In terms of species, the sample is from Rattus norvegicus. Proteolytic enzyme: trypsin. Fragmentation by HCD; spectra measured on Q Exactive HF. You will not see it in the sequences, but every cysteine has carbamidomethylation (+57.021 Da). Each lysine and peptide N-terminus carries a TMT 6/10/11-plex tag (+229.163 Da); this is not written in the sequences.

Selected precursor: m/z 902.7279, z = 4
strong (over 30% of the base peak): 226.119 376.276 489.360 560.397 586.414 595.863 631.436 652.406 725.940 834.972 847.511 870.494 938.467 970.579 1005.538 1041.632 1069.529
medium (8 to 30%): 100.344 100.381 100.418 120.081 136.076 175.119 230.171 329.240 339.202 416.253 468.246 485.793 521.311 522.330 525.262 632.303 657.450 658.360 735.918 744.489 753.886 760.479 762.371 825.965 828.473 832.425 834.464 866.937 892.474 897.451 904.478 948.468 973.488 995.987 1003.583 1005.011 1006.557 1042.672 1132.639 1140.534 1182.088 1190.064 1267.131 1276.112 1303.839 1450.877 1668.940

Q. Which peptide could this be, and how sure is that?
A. DIAEPHIPCLMPEYLEPQIEGVSEAALK
Chance of being right: 99%

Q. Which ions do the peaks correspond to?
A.
mz,ion
136.076,immonium Y
230.171,cleaved tag
339.202,internal PQI
376.276,y1
468.246,internal LEPQ
489.360,y2
560.397,y3
631.436,y4
658.360,b4
735.918,y12^2
753.886,b11^2
760.479,y5
847.511,y6
866.937,b13^2
892.474,b6
948.468,b14^2
1005.011,b15^2
1069.529,b16^2
1132.639,y9
1182.088,b18^2